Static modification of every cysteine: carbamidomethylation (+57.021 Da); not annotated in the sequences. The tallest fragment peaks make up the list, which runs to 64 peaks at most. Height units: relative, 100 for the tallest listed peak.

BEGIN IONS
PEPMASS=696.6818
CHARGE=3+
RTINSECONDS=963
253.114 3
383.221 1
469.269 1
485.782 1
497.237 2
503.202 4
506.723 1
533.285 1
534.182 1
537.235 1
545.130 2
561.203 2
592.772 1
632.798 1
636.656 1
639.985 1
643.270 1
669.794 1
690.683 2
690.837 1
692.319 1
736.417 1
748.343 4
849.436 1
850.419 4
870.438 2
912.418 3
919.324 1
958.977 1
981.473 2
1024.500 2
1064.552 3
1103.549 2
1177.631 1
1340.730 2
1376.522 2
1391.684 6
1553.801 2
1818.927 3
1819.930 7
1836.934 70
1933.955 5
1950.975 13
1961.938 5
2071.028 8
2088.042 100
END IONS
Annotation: 2088.042 [precursor]; 1836.934 [y16]; 1950.975 [y17]; 1819.930 [y16-17]; 1933.955 [y17-17]; 748.343 [b7]; 1064.552 [y9]; 1818.927 [y16-18]; 497.237 [PGENV internal]; 1553.801 [y13]; 1340.730 [y11]; 1024.500 [b9]; 870.438 [y15(2+)]; 690.683 [precursor-18(3+)]; 383.221 [y3]; 1177.631 [y10]; 849.436 [y7]
Candidate: HNPGENVYISKDHTLHAR
Probability correct: 99%
Theoretical neutral mass: 2087.0297 Da; Error: -2.9 ppm; Bond coverage: 9 of 17; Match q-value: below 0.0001; Protein match: Large ribosomal subunit protein bL27 (rpmA, A5FJP6); Position in protein: 45-62; Organism: Flavobacterium johnsoniae; Observed mass: 2087.024 Da; Order taken from the database: G4-E5, N6-V7, S10-K11, D12-L15, H16-R18

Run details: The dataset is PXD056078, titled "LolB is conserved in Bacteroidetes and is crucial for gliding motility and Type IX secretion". Derived from Flavobacterium johnsoniae. The proteins were cleaved with trypsin. The instrument used was timsTOF Pro.